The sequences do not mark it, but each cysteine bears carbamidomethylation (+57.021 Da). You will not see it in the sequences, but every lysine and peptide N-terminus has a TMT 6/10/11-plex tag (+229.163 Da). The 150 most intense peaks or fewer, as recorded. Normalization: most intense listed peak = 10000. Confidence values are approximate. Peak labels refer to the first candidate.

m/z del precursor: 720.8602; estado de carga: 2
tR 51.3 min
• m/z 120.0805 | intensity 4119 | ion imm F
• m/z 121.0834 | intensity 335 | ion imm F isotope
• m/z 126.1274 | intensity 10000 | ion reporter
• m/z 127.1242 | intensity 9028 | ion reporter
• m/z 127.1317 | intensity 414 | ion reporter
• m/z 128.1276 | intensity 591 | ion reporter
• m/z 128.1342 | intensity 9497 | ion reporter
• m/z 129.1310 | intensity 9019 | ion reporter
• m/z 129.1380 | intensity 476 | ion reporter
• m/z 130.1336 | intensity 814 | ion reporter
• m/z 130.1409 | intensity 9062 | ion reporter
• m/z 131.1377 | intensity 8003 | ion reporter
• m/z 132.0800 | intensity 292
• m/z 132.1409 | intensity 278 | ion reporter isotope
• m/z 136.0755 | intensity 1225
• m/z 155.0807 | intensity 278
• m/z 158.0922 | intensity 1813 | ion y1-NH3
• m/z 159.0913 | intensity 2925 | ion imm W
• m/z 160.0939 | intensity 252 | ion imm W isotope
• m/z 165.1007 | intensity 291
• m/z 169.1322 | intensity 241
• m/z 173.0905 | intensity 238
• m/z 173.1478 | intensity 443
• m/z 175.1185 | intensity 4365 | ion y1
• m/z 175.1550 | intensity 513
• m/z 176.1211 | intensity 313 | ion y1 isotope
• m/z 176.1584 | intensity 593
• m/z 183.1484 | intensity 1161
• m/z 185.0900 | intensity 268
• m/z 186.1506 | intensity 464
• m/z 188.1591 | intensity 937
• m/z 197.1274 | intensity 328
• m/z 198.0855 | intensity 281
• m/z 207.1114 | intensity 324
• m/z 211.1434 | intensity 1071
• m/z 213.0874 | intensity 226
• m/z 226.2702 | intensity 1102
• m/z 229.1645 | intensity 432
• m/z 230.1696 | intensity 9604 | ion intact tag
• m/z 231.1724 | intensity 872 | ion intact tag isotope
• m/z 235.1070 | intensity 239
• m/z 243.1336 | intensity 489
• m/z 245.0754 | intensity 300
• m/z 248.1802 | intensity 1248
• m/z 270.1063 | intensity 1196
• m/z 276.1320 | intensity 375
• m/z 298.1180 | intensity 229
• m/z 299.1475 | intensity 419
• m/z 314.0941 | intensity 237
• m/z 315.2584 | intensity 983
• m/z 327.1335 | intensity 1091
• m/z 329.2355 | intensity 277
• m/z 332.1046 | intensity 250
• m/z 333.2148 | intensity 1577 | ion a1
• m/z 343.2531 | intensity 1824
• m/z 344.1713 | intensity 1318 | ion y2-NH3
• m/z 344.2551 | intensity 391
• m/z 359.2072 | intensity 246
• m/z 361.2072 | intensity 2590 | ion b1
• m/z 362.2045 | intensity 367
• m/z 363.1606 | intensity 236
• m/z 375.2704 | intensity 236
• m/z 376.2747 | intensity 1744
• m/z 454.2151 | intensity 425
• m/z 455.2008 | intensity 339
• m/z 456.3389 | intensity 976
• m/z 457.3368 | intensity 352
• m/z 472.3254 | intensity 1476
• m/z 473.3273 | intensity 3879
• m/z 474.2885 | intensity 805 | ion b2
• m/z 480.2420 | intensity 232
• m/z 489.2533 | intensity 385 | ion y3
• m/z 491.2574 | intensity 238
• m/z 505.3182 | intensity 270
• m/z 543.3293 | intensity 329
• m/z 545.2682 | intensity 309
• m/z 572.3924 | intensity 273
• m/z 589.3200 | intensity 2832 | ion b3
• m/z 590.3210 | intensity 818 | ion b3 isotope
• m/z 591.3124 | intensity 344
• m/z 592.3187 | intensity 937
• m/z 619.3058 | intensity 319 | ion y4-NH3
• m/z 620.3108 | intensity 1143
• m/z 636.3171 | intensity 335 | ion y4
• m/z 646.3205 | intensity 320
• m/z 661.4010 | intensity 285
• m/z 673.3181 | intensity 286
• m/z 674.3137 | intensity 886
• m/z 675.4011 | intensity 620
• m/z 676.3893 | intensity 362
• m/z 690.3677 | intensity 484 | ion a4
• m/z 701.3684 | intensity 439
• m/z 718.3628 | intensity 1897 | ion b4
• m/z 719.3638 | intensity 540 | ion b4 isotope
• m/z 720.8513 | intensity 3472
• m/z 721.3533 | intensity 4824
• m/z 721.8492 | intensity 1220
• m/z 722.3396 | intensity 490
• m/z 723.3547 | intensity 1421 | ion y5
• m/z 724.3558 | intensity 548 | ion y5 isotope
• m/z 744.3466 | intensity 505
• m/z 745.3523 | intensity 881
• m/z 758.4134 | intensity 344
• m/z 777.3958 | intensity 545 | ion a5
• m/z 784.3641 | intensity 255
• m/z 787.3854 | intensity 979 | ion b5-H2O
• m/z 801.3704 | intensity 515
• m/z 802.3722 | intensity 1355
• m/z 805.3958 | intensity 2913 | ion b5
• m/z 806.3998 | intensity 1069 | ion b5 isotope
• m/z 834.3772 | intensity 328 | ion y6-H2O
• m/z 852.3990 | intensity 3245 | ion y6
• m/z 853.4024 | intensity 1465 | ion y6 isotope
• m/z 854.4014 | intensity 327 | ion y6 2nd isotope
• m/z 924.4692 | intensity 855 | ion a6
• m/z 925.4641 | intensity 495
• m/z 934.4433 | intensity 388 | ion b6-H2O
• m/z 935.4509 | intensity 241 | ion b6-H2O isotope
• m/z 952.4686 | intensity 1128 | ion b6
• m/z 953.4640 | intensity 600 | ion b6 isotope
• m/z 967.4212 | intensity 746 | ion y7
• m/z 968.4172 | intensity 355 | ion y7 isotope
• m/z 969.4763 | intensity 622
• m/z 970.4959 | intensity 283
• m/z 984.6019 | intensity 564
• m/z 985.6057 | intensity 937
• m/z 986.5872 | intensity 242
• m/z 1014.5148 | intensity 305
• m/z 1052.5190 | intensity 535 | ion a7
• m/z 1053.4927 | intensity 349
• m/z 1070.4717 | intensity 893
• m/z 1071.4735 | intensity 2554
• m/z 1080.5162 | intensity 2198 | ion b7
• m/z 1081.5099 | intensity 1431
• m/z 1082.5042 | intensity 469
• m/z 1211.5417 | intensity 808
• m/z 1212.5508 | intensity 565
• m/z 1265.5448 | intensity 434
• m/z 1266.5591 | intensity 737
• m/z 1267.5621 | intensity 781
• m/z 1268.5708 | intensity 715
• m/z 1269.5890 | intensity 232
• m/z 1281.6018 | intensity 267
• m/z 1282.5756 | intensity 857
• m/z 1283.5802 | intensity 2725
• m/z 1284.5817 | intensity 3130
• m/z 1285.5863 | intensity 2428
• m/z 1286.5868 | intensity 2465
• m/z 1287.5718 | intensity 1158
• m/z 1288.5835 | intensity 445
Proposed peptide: MLDESFQWR
Chance of being right: 0.99
Calculated monoisotopic mass: 1439.7070 Da
Precursor error: -0.8 ppm
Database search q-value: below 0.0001
Observed mass: 1439.706 Da
Residues whose order the peaks leave open: none

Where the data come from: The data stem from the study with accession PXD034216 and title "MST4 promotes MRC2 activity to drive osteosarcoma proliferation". The sample analysed here came from Homo sapiens. The sample: strain: SaOS-2; material: osteosarcoma cells; tmt mix: MST4 overexpression and empty vector control, three replicates each. The digesting enzyme was trypsin. Run on Orbitrap Fusion, fragmented with HCD.